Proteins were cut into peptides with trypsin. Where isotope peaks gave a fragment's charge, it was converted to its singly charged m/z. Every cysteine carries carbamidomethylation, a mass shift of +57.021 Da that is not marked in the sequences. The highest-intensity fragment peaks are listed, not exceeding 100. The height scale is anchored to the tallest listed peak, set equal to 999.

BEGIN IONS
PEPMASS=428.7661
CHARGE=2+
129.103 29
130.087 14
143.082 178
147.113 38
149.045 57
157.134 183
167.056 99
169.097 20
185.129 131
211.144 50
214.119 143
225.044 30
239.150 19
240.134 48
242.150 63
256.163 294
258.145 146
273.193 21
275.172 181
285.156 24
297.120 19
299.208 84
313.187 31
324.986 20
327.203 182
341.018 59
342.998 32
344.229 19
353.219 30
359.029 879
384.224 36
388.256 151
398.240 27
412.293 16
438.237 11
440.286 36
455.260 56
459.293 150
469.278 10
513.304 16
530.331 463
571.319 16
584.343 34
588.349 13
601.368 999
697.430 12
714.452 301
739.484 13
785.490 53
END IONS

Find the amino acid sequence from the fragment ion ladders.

Neutral mass 855.518 Da (precursor m/z 428.7661, 2+).

y ladder as read from the C-terminus, with water plus a proton (19.018) as the base:
y1 147.113: +128.095 = K
y2 275.172: +128.059 = Q
y3 388.256: +113.084 = L/I
y4 459.293: +71.037 = A
y5 530.331: +71.038 = A
y6 601.368: +71.037 = A
y7 714.452: +113.084 = L/I
y8 785.490: +71.038 = A
Gap between the last y ion and the whole peptide (MH+): 71.03 = A

b ladder (N-terminus first), start = proton (1.007):
b2 143.082: +142.075 = possibly A + A
b3 256.163: +113.081 = L/I
b4 327.203: +71.040 = A
b5 398.240: +71.037 = A
b6 469.278: +71.038 = A
From the final b ion to the full peptide (MH+, water subtracted): 369.24 = an open gap

Peptide match AAIAAALQK; calc. mass 855.518 Da. The ladders do not distinguish L from I.

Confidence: 99%
Peaks accounted for: y1-H2O 129.10; y1-NH3 130.09; b2 143.08; y1 147.11; int AI-CO 157.13; int AI 185.13; int AAA 214.12; int LQ 242.15; b3 256.16; y2-NH3 258.15; y2 275.17; a4 299.21; int ALQ 313.19; b4 327.20; int AALQ 384.22; y3 388.26; b5 398.24; y4 459.29; b6 469.28; y5-NH3 513.30; y5 530.33; y6-NH3 584.34; y6 601.37; y7-NH3 697.43; y7 714.45; y8 785.49